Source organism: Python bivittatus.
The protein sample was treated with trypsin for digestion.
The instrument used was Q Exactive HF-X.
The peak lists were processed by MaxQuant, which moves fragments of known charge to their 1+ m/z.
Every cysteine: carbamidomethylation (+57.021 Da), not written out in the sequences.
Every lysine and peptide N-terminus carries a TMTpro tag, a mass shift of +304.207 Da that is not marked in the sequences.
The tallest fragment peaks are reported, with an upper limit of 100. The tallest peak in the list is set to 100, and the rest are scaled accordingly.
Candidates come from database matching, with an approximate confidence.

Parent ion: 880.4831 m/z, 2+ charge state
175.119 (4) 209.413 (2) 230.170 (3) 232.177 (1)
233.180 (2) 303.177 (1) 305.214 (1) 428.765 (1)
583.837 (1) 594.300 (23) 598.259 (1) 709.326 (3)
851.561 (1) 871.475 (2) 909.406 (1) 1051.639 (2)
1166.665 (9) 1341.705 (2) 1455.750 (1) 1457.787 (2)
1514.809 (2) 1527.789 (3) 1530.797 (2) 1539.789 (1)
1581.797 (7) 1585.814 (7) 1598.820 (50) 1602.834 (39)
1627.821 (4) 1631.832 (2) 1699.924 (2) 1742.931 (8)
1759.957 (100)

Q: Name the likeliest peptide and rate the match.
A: NKAEDYQGAR [firm, 99%]

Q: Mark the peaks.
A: 175.119 y(1); 303.177 y(3); 305.214 intact tag; 583.837 b(5)^2; 594.300 y(5); 709.326 y(6); 851.561 b(2); 871.475 precursor-H2O^2; 909.406 y(8); 1051.639 b(4); 1166.665 b(5); 1341.705 y(9); 1457.787 b(7); 1514.809 b(8); 1759.957 precursor

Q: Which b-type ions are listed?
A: b2, b4, b5, b7 and b8.

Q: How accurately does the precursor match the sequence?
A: By calculation the m/z is 880.4828, which means an error of +0.4 ppm.

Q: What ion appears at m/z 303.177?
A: m/z 303.177 corresponds to y(3), i.e. the last 3 residues (GAR), charge 1+.